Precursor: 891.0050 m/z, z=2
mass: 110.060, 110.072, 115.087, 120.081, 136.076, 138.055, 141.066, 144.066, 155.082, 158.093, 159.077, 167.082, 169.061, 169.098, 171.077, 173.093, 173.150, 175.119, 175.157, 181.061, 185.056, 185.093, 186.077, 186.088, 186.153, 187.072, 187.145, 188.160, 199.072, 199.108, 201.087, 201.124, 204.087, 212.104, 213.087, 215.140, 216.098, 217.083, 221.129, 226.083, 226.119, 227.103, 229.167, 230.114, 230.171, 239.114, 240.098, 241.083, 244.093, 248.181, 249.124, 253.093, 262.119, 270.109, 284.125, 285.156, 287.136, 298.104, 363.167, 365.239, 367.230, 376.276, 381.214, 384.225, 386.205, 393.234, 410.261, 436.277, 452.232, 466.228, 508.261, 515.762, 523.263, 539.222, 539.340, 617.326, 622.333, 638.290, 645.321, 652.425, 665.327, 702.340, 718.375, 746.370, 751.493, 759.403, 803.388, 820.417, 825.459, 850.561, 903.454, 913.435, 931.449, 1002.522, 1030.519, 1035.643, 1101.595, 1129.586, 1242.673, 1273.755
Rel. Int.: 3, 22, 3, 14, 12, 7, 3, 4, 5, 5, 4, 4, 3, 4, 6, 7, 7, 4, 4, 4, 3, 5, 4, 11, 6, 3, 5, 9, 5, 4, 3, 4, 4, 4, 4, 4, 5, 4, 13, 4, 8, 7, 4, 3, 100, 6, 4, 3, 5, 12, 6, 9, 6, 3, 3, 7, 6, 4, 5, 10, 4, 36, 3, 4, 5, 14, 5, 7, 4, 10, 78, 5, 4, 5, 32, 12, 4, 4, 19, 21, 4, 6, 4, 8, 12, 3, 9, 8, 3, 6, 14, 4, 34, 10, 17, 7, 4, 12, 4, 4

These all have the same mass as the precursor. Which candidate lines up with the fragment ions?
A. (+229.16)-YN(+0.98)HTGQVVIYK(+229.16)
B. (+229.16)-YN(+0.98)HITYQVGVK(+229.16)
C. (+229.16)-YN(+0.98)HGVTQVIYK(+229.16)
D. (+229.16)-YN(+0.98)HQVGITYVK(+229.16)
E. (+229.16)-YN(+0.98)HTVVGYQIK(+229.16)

Option A.

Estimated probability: 99%
Peak assignments: whole tag (230.171), b2+ (508.261), y1+ (376.276), b6+ (931.449), y2+ (539.340), immonium H (110.072), y3+ (652.425), b3+ (645.321), b7+ (1030.519), b1+ (393.234), a6+ (903.454), a3+ (617.326), y4+ (751.493), b8+ (1129.586), immonium Y (136.076), internal GQ (186.088), a7+ (1002.522), b6++ (466.228), a1+ (365.239), internal N(+0.98)H (253.093), b5+ (803.388), b4+ (746.370), internal GQV (285.156), y7+ (1035.643), y5+ (850.561), internal HT (239.114), internal TGQ (287.136), b7++ (515.762), internal TGQV (386.205), internal GQ-CO (158.093), internal TG (159.077), a8+ (1101.595), a4+ (718.375), b9+ (1242.673), internal GQVV (384.225), b6-H2O+ (913.435), y9+ (1273.755), internal TG-H2O (141.066)